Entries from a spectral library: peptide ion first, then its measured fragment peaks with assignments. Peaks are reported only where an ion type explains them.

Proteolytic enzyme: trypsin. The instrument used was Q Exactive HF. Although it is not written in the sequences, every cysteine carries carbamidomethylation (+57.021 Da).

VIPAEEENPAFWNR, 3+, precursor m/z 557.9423
pico 120.081 intens. 30 = F immonium
pico 141.102 intens. 33 = int. PA-CO
pico 158.092 intens. 3 = y1-NH3
pico 159.091 intens. 11 = W immonium
pico 169.097 intens. 36 = int. PA
pico 175.119 intens. 28 = y1
pico 185.165 intens. 96 = a2
pico 201.087 intens. 6 = int. AE
pico 212.102 intens. 3 = int. NP
pico 213.160 intens. 22 = b2
pico 226.081 intens. 3 = int. EN-H2O
pico 231.096 intens. 2 = int. EE-CO
pico 241.082 intens. 7 = int. EE-H2O
pico 244.092 intens. 4 = int. EN
pico 259.092 intens. 7 = int. EE
pico 272.134 intens. 12 = y2-NH3
pico 289.162 intens. 13 = y2
pico 298.140 intens. 25 = int. PAE
pico 301.128 intens. 3 = int. WN
pico 306.158 intens. 5 = int. FW-CO
pico 316.163 intens. 3 = int. PAF
pico 330.128 intens. 4 = int. AEE
pico 334.152 intens. 4 = int. FW
pico 370.126 intens. 3 = int. EEE-H2O
pico 373.132 intens. 3 = int. EEN
pico 388.134 intens. 3 = int. EEE
pico 395.702 intens. 13 = y6 2+
pico 427.181 intens. 19 = int. PAEE
pico 458.210 intens. 6 = y3-NH3
pico 475.240 intens. 38 = y3
pico 556.224 intens. 26 = int. PAEEE
pico 622.308 intens. 100 = y4
pico 670.266 intens. 49 = int. PAEEEN
pico 693.345 intens. 28 = y5
pico 773.366 intens. 5 = y6-NH3
pico 790.397 intens. 55 = y6
pico 887.419 intens. 5 = y7-NH3
pico 904.440 intens. 14 = y7
pico 1033.478 intens. 8 = y8
pico 1162.528 intens. 7 = y9
pico 1274.546 intens. 2 = y10-NH3
pico 1291.562 intens. 8 = y10
pico 1362.603 intens. 8 = y11
Assignment confidence: very strong, 99%